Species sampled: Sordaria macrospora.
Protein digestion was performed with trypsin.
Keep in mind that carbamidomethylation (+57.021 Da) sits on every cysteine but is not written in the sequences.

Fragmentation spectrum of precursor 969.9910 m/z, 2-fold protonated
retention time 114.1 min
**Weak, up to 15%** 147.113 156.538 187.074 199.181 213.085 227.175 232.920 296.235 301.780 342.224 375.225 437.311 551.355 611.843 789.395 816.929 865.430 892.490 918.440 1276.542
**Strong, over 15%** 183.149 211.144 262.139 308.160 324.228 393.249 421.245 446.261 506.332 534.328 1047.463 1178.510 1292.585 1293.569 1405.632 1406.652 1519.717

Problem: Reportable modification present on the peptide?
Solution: Yes; cyclisation to pyroglutamate on the N-terminus.

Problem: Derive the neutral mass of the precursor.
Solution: 1937.967 Da [(m/z − 1.00728) × 2].

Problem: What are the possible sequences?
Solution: (-17.03)-QVPLLLNMEEDEVALDK
Confidence: 99%
Other possibilities: -

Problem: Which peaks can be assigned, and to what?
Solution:
b4	421.245
b3	308.160
b5	534.328
y4	446.261
a4	393.249
y11	1292.585
PL-CO internal	183.149
PL internal	211.144
PLL internal	324.228
y10	1178.510
y12	1405.632
y2	262.139
a5	506.332
y3	375.225
y7	789.395
y8	918.440
b8	892.490
y1	147.113
PLLL internal	437.311
PLLLN internal	551.355
LL internal	227.175
LL-CO internal	199.181

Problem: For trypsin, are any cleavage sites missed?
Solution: It has none.